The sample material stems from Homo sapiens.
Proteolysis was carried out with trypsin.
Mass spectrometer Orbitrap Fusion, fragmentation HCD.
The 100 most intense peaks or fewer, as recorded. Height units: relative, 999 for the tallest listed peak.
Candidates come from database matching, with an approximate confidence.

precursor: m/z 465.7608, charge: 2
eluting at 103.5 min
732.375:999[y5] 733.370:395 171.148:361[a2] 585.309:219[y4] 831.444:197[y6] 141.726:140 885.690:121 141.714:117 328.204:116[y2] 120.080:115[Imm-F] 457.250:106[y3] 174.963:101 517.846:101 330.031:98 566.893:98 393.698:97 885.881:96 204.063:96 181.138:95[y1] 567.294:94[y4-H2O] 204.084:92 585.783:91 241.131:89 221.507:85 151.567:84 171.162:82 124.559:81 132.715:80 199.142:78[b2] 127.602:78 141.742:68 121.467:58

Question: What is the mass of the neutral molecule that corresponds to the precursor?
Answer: (m/z − 1.00728) × 2 = 929.507 Da.

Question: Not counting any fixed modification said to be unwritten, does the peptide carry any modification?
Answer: Yes. Modification(s): a heavy SILAC label on R7.

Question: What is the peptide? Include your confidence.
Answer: VVFQEFR(+6) (prob. 99%)

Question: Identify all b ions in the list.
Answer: b2.